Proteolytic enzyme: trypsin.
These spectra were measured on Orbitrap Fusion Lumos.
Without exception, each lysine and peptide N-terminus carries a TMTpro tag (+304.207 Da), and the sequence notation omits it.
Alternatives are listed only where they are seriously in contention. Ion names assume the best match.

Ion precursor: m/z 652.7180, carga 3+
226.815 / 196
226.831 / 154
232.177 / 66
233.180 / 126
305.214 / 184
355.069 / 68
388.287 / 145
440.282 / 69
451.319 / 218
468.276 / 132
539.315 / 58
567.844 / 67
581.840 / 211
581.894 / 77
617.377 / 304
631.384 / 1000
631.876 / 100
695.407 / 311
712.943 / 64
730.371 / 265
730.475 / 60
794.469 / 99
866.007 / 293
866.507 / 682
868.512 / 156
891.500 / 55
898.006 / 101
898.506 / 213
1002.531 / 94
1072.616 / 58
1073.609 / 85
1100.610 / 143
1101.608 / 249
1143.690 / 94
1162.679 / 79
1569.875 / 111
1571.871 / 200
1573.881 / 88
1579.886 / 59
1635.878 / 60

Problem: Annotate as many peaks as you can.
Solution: tag ion 305.214, a1 440.282, y1 451.319, b1 468.276, b4²⁺ 581.840, parent-CH4SO³⁺ 631.384, y3 695.407, b3 730.371, y4-CH4SO 730.475, y4 794.469, b4 1162.679

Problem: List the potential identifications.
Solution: YFDKVPM(+15.99)K
Estimated confidence: 99%

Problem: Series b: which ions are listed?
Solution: b1, b3 and b4.

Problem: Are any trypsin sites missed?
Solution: 1, after K4.